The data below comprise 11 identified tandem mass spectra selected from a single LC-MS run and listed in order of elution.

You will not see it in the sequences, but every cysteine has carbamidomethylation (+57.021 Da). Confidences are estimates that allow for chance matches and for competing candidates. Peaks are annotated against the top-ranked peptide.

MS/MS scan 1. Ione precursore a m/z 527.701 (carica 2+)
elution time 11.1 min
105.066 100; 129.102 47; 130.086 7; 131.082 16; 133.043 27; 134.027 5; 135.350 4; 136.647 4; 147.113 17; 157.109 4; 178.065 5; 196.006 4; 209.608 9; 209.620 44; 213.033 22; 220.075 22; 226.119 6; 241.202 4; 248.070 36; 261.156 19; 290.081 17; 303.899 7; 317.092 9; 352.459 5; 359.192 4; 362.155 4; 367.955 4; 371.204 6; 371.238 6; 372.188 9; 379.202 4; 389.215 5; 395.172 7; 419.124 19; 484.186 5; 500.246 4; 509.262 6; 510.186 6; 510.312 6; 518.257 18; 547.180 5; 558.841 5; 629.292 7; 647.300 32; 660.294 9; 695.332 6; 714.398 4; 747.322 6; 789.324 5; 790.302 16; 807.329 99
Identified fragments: 129.102 -> y1-H2O | 130.086 -> y1-NH3 | 133.043 -> imm C(cam) | 147.113 -> y1 | 220.075 -> a2 | 248.070 -> b2 | 261.156 -> y2 | 290.081 -> internal-CE | 371.204 -> y3-H2O | 372.188 -> y3-NH3 | 389.215 -> y3 | 419.124 -> internal-CEE | 484.186 -> y7++ | 500.246 -> y4-H2O | 518.257 -> y4 | 547.180 -> internal-CEEQ | 629.292 -> y5-H2O | 647.300 -> y5 | 789.324 -> y6-H2O | 790.302 -> y6-NH3 | 807.329 -> y6
Best match: SCCEEQNK (high, 99%)
Elemental formula: C38H63N13O18S2
Calculated mass: 1053.3855 Da
From protein: Afamin (AFM, P43652)
Residues: 191-198
Organism: Homo sapiens

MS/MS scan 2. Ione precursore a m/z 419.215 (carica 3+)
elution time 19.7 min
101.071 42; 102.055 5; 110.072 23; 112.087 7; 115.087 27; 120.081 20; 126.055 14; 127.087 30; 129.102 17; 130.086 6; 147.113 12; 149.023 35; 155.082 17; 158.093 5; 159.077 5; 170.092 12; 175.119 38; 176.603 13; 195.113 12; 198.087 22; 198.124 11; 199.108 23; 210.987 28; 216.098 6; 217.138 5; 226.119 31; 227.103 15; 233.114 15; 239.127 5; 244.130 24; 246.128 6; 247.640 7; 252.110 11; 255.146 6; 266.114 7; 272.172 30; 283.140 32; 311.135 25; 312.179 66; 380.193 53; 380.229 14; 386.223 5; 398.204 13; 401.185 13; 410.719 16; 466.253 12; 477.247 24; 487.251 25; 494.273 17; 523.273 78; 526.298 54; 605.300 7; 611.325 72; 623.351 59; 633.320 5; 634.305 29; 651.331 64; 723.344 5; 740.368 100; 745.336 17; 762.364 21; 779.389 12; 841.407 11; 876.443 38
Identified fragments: 101.071 -> imm Q | 110.072 -> imm H | 112.087 -> imm R-NH3 | 158.093 -> y1-NH3 | 175.119 -> y1 | 198.124 -> a2 | 226.119 -> b2 | 252.110 -> internal-GGH | 255.146 -> a3 | 266.114 -> b3-NH3 | 272.172 -> y2 | 283.140 -> b3 | 380.193 -> b4 | 466.253 -> y4 | 477.247 -> b5 | 487.251 -> y9++ | 523.273 -> y5 | 605.300 -> b6 | 634.305 -> y6-NH3 | 651.331 -> y6 | 762.364 -> y7-NH3 | 779.389 -> y7 | 876.443 -> y8
Best match: PQGPPQQGGHPR (high, 99%)
Elemental formula: C53H82N20O16
Calculated mass: 1254.6218 Da
From protein: Salivary acidic proline-rich phosphoprotein 1/2 (PRH1, P02810)
Residues: 108-119
Organism: Homo sapiens

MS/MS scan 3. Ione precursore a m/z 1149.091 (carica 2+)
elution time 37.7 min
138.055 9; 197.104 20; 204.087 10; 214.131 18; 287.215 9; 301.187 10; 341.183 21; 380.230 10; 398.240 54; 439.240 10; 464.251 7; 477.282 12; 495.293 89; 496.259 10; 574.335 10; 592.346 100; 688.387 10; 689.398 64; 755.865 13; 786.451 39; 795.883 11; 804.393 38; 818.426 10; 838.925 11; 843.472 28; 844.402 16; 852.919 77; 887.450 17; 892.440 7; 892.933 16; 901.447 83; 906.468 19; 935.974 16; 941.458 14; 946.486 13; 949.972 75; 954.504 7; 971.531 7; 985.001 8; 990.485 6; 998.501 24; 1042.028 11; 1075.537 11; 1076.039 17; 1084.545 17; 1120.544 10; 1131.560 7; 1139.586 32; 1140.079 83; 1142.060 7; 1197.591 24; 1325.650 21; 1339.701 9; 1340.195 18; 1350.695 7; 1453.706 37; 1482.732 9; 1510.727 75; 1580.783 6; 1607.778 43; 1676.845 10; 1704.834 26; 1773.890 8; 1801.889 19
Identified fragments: 197.104 -> b2-NH3 | 214.131 -> b2 | 301.187 -> y3 | 380.230 -> y4-H2O | 398.240 -> y4 | 439.240 -> b4 | 495.293 -> y5 | 496.259 -> b5 | 592.346 -> y6 | 689.398 -> y7 | 755.865 -> b15++ | 786.451 -> y8 | 795.883 -> b16-NH3++ | 804.393 -> b16++ | 818.426 -> b8 | 843.472 -> y9 | 844.402 -> b17-NH3++ | 852.919 -> b17++ | 892.440 -> b18-H2O++ | 892.933 -> b18-NH3++ | 901.447 -> b18++ | 941.458 -> b19-NH3++ | 946.486 -> b9 | 949.972 -> b19++ | 954.504 -> y10-NH3 | 971.531 -> y10 | 998.501 -> b20++ | 1042.028 -> y21++ | 1075.537 -> b22++ | 1076.039 -> b22++ isotope | 1139.586 -> p-H2O++ | 1140.079 -> p-NH3++ | 1197.591 -> b12 | 1325.650 -> b13 | 1350.695 -> y14 | 1453.706 -> b14 | 1482.732 -> a15 | 1510.727 -> b15 | 1607.778 -> b16 | 1676.845 -> a17 | 1704.834 -> b17 | 1773.890 -> a18 | 1801.889 -> b18
Best match: GRPQGPPQQGGHQQGPPPPPPGK via the M+1 peak (fairly high, 90%)
Elemental formula: C100H154N34O29
Calculated mass: 2295.1621 Da
From protein: Salivary acidic proline-rich phosphoprotein 1/2 (PRH1, P02810)
Residues: 123-145
Organism: Homo sapiens

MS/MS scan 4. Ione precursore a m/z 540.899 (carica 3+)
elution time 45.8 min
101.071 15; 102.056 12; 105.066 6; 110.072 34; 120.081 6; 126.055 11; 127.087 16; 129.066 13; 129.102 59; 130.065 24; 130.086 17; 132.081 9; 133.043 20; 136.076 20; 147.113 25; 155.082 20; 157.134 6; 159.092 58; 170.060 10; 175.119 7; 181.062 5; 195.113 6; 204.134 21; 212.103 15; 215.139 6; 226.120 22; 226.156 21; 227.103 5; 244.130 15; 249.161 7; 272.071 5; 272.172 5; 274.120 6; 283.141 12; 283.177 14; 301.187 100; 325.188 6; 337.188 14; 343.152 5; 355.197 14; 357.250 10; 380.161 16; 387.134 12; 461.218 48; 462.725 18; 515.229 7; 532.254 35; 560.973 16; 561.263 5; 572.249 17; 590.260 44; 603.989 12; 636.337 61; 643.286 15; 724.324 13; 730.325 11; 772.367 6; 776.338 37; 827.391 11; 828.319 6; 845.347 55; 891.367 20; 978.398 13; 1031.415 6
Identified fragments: 101.071 -> imm Q | 102.056 -> imm E | 105.066 -> b2-NH3++ | 127.087 -> internal-PG-CO | 129.102 -> y1-H2O | 130.086 -> y1-NH3 | 133.043 -> imm C(cam) | 147.113 -> y1 | 155.082 -> internal-PG | 159.092 -> imm W | 204.134 -> y2 | 226.156 -> b2 | 227.103 -> internal-PE | 283.177 -> y3-H2O | 301.187 -> y3 | 337.188 -> b3-H2O | 355.197 -> b3 | 380.161 -> y6-NH3++ | 387.134 -> internal-PEC | 461.218 -> y4 | 515.229 -> b4 | 590.260 -> y5 | 643.286 -> b5 | 730.325 -> b6 | 776.338 -> y6 | 828.319 -> b7-NH3 | 845.347 -> b7 | 891.367 -> y7 | 978.398 -> y8
Best match: KPECQSDWQ[Deamidated]CPGK (high, 99%)
Elemental formula: C67H101N19O24S2
Calculated mass: 1619.6708 Da
From protein: Antileukoproteinase (SLPI, P03973)
Residues: 48-60
Organism: Homo sapiens

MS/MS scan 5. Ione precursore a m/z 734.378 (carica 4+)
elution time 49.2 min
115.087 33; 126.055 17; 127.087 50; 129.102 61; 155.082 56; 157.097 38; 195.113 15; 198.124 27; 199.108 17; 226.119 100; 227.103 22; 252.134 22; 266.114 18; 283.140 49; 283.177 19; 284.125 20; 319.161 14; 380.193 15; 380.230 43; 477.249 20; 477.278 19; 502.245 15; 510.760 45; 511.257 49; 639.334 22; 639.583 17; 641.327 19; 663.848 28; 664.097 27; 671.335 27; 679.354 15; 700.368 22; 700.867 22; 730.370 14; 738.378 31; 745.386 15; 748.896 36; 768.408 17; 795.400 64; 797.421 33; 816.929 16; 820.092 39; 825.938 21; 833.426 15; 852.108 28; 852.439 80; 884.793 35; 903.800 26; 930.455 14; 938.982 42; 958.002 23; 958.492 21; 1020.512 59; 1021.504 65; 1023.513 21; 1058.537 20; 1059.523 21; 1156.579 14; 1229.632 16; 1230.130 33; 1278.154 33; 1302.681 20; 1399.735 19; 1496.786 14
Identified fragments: 127.087 -> internal-GP-CO | 129.102 -> y1-H2O | 155.082 -> internal-GP | 195.113 -> internal-PP | 198.124 -> a2 | 199.108 -> internal-PQ[Deamidated]-CO | 226.119 -> b2 | 227.103 -> internal-PQ[Deamidated] | 252.134 -> internal-GPP | 266.114 -> b3-NH3 | 283.140 -> b3 | 283.177 -> internal-PGK | 284.125 -> internal-PQ[Deamidated]G | 319.161 -> y3 | 380.193 -> b4 | 380.230 -> internal-PPGK | 477.249 -> b5 | 502.245 -> y10-NH3++ | 510.760 -> y10++ | 511.257 -> y10++ isotope | 641.327 -> y6 | 663.848 -> y27++++ | 664.097 -> y27++++ isotope | 671.335 -> b14++ | 700.368 -> y14++ | 700.867 -> y14++ isotope | 738.378 -> y7 | 748.896 -> y15++ | 795.400 -> y8 | 797.421 -> y16++ | 816.929 -> y17-H2O++ | 820.092 -> y25+++ | 825.938 -> y17++ | 852.439 -> y26+++ | 884.793 -> y27+++ | 903.800 -> y28+++ | 938.982 -> y19++ | 958.002 -> b20++ | 1020.512 -> y10 | 1058.537 -> b11 | 1229.632 -> y25++ | 1230.130 -> y25++ isotope | 1278.154 -> y26++ | 1302.681 -> y13 | 1399.735 -> y14 | 1496.786 -> y15
Best match: PQGPPPQGGNKPQ[Deamidated]GPPPPGKPQGPPPQGDK (fairly high, 95%)
Elemental formula: C130H200N38O40
Calculated mass: 2933.4784 Da

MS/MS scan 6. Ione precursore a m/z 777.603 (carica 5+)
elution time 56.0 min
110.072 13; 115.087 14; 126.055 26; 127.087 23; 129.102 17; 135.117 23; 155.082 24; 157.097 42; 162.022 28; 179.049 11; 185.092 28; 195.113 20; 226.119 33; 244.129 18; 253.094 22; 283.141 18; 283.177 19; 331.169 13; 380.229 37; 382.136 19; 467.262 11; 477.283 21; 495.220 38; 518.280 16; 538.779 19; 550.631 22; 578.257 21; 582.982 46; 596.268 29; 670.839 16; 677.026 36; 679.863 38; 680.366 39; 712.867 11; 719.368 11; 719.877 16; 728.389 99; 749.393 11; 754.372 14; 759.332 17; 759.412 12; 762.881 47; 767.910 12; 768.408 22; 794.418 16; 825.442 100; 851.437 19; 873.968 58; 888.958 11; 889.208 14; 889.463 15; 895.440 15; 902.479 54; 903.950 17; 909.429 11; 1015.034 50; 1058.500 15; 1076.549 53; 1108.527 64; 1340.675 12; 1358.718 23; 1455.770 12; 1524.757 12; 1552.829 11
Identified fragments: 127.087 -> internal-PG-CO | 129.102 -> y1-H2O | 155.082 -> internal-PG | 157.097 -> internal-SP-CO | 185.092 -> internal-SP | 195.113 -> internal-PP | 226.119 -> internal-PQ | 244.129 -> y2-NH3 | 283.141 -> internal-PQG | 283.177 -> internal-PGK | 331.169 -> b3 | 380.229 -> internal-PPGK | 477.283 -> internal-PPGKP | 518.280 -> y16+++ | 538.779 -> y11++ | 550.631 -> y17+++ | 582.982 -> y18+++ | 677.026 -> y21+++ | 679.863 -> y14++ | 680.366 -> y14++ isotope | 719.877 -> y15-NH3++ | 728.389 -> y15++ | 768.408 -> y16-NH3++ | 794.418 -> y8 | 825.442 -> y17++ | 851.437 -> y9 | 873.968 -> y18++ | 902.479 -> y19++ | 1015.034 -> y21++ | 1076.549 -> y11 | 1358.718 -> y14 | 1455.770 -> y15 | 1552.829 -> y16
Best match: SSRSPPGKPQGPPPQGGNQPQGPPPPPGKPQGPPPQGGNK via the M+1 peak (fairly high, 85%)
Elemental formula: C169H264N54O52
Calculated mass: 3881.9674 Da
From protein: Basic salivary proline-rich protein 2 (PRB2, P02812)
Organism: Homo sapiens

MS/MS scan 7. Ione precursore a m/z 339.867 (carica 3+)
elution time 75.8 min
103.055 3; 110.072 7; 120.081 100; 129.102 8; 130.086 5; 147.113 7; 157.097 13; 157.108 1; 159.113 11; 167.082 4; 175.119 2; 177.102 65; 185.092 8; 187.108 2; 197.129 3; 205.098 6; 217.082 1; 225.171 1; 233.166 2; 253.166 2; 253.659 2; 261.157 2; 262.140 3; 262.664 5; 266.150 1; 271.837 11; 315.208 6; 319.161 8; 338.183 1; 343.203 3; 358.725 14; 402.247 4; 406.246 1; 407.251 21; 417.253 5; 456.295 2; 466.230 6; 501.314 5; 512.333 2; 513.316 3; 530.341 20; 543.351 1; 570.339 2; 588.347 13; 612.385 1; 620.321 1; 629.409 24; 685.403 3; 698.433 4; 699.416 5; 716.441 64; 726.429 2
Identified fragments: 120.081 -> imm F | 129.102 -> y1-H2O | 130.086 -> y1-NH3 | 147.113 -> y1 | 157.097 -> internal-PS-CO | 167.082 -> internal-PS-H2O | 177.102 -> a2 | 185.092 -> internal-PS | 187.108 -> y2-NH3 | 205.098 -> b2 | 261.157 -> y3 | 271.837 -> y8+++ | 315.208 -> y6++ | 358.725 -> y7++ | 407.251 -> y8++ | 417.253 -> y4 | 456.295 -> internal-SVLR | 513.316 -> y5-NH3 | 530.341 -> y5 | 612.385 -> y6-NH3 | 629.409 -> y6 | 698.433 -> y7-H2O | 699.416 -> y7-NH3 | 716.441 -> y7
Best match: GFPSVLRGGK (high, 99%)
Elemental formula: C46H76N14O12
Calculated mass: 1016.5767 Da

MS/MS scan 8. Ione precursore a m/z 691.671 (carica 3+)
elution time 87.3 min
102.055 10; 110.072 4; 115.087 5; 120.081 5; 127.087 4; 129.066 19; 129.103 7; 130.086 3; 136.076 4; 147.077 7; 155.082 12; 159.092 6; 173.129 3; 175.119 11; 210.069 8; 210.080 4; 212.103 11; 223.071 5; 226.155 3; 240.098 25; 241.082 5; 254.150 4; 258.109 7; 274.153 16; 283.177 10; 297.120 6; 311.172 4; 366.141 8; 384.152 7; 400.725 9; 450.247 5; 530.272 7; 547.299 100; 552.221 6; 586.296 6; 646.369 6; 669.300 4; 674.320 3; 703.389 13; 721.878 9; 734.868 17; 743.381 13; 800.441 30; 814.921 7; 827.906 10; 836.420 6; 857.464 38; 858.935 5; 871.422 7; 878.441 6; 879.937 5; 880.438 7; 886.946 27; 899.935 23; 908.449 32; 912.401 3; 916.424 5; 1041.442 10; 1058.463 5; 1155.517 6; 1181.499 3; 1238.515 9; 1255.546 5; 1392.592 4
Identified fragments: 102.055 -> a1 | 120.081 -> imm F | 127.087 -> internal-GP-CO | 155.082 -> internal-GP | 159.092 -> imm W | 175.119 -> y1 | 212.103 -> internal-GPG | 240.098 -> b2-H2O | 241.082 -> b2-NH3 | 254.150 -> internal-PGV | 258.109 -> b2 | 274.153 -> y4++ | 297.120 -> b3-H2O | 311.172 -> internal-GPGV | 384.152 -> b4-H2O | 400.725 -> y7++ | 450.247 -> y3 | 530.272 -> y4-NH3 | 547.299 -> y4 | 646.369 -> y5 | 703.389 -> y6 | 734.868 -> y13-NH3++ | 743.381 -> y13++ | 800.441 -> y7 | 827.906 -> y14-NH3++ | 836.420 -> y14++ | 857.464 -> y8 | 871.422 -> y15-NH3++ | 879.937 -> y15++ | 880.438 -> y15++ isotope | 899.935 -> y16-NH3++ | 908.449 -> y16++ | 912.401 -> b8-H2O | 1041.442 -> b9-H2O | 1255.546 -> b11-H2O
Best match: EQGSWGREER[Deamidated]GPGVPFQR (high, 99%)
Elemental formula: C89H133N29O29
Calculated mass: 2071.9824 Da
From protein: Galectin-7 (LGALS7, P47929)
Residues: 66-83
Organism: Homo sapiens

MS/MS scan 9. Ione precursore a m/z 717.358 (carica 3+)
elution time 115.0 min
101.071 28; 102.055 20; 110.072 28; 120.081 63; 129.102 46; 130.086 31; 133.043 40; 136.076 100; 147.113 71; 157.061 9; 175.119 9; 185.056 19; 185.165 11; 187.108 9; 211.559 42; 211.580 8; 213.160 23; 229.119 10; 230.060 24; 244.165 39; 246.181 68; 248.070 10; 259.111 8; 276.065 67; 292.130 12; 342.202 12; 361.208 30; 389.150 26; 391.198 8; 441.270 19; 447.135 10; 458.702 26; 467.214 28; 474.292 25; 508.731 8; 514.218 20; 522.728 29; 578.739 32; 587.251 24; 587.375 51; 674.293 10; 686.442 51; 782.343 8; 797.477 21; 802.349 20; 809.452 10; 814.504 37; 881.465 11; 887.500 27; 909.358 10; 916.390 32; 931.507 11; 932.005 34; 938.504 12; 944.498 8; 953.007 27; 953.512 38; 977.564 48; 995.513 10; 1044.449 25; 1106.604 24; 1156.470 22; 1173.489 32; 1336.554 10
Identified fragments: 101.071 -> imm Q | 102.055 -> imm E | 129.102 -> y1-H2O | 130.086 -> y1-NH3 | 133.043 -> a1 | 136.076 -> imm Y | 147.113 -> y1 | 185.165 -> internal-VL-CO | 213.160 -> internal-VL | 229.119 -> internal-DL | 246.181 -> y2 | 248.070 -> a2 | 276.065 -> b2 | 292.130 -> internal-YQ | 342.202 -> internal-LLD | 361.208 -> y3 | 389.150 -> b3 | 391.198 -> internal-YQV | 441.270 -> internal-VLLD | 458.702 -> b7++ | 474.292 -> y4 | 514.218 -> b8-NH3++ | 522.728 -> b8++ | 578.739 -> b9-NH3++ | 587.251 -> b9++ | 587.375 -> y5 | 674.293 -> b5 | 686.442 -> y6 | 782.343 -> b12++ | 797.477 -> y7-NH3 | 802.349 -> b6 | 814.504 -> y7 | 881.465 -> y14++ | 916.390 -> b7 | 977.564 -> y8 | 995.513 -> y16++ | 1044.449 -> b8 | 1106.604 -> y9 | 1156.470 -> b9-NH3 | 1173.489 -> b9 | 1336.554 -> b10
Best match: CDLERQNQEYQVLLDVK (high, 99%)
Elemental formula: C91H148N26O32S
Calculated mass: 2149.0474 Da

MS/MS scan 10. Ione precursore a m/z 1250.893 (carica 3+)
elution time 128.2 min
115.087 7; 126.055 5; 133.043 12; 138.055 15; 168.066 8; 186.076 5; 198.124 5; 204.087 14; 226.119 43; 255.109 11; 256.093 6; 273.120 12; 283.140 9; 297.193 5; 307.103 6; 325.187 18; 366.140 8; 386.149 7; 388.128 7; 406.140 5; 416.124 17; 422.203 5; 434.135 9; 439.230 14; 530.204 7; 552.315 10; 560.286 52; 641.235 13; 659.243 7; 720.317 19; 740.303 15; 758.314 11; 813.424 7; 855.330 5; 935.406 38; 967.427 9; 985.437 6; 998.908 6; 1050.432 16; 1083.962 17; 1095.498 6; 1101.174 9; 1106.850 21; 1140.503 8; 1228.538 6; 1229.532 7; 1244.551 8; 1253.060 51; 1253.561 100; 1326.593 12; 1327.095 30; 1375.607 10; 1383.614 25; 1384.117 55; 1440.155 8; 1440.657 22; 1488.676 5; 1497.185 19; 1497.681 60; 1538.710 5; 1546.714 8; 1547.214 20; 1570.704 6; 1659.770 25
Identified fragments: 133.043 -> imm C(cam) | 256.093 -> b3-H2O | 283.140 -> internal-PGQ | 325.187 -> internal-PQV | 386.149 -> internal-CPQ | 406.140 -> a4 | 416.124 -> b4-H2O | 434.135 -> b4 | 439.230 -> internal-PQVN | 552.315 -> internal-PQVNI | 560.286 -> y5 | 641.235 -> b6-H2O | 659.243 -> b6 | 720.317 -> y6 | 740.303 -> b7-H2O | 758.314 -> b7 | 855.330 -> b8-NH3 | 935.406 -> y8 | 967.427 -> b9-H2O | 985.437 -> b9 | 998.908 -> y16++ | 1050.432 -> y9 | 1083.962 -> y18++ | 1140.503 -> y19++ | 1228.538 -> b11-H2O | 1229.532 -> b11-NH3 | 1244.551 -> y21-NH3++ | 1253.060 -> y21++ | 1253.561 -> y21++ isotope | 1326.593 -> y22++ | 1327.095 -> y22++ isotope | 1383.614 -> y23++ | 1384.117 -> y23++ isotope | 1440.155 -> y24++ | 1440.657 -> y24++ isotope | 1488.676 -> y25-NH3++ | 1497.185 -> y25++ | 1497.681 -> y25++ isotope | 1546.714 -> y26++ | 1547.214 -> y26++ isotope
Best match: EGSCPQVNINFPQLGLCRDQCQVDSQCPGQMK (fairly high, 90%)
Elemental formula: C152H244N48O53S5
Calculated mass: 3749.6477 Da
From protein: WAP four-disulfide core domain protein 2 (WFDC2, Q14508)
Residues: 77-108
Organism: Homo sapiens

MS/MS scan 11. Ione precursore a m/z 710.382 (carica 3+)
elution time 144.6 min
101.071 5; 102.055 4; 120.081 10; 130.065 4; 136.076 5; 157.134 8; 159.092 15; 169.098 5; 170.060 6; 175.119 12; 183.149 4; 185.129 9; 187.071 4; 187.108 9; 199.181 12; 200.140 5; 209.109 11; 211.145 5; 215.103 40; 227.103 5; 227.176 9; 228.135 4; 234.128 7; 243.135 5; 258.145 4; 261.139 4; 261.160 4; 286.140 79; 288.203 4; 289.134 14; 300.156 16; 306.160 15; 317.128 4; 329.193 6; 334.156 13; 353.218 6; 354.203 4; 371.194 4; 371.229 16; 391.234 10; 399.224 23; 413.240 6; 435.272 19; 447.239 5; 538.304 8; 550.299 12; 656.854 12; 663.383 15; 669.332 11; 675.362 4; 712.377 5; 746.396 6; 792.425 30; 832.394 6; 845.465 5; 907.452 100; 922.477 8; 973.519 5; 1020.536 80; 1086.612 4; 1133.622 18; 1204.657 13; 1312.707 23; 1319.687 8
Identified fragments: 101.071 -> imm Q | 102.055 -> imm E | 120.081 -> imm F | 175.119 -> y1 | 243.135 -> a2 | 286.140 -> internal-VDA | 288.203 -> y2 | 300.156 -> internal-DAL | 371.194 -> internal-ELQ | 399.224 -> internal-VDAL | 413.240 -> internal-DALI | 435.272 -> y3 | 550.299 -> y4 | 663.383 -> y5 | 792.425 -> y6 | 907.452 -> y7 | 1020.536 -> y8 | 1133.622 -> y9 | 1204.657 -> y10 | 1319.687 -> y11
Best match: [Acetyl]-VELQAKVDALIDEIDFLR (fairly high, 90%)
Elemental formula: C96H157N23O31
Calculated mass: 2128.1416 Da
From protein: Keratin, type II cytoskeletal 3 (KRT3, P12035)
Residues: 319-336
Organism: Homo sapiens
Probably co-isolated: WFLLEQPEIQVAHFPFK (3+), giving 334.156 -> b2 | 391.234 -> y3 | 447.239 -> b3 | 538.304 -> y4 | 675.362 -> y5 | 746.396 -> y6 | 845.465 -> y7 | 1086.612 -> y9 | 1312.707 -> y11

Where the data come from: Origin (species): Homo sapiens. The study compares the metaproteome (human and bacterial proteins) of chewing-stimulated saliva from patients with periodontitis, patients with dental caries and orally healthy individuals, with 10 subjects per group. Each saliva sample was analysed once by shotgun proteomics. Conditions of this sample: material: stimulated saliva; extract: LysC and trypsin digest; method: nano-LC C18 reversed phase, Q Exactive HF, top12 DDA HCD. Digest: trypsin. Note that fragmentation was by HCD.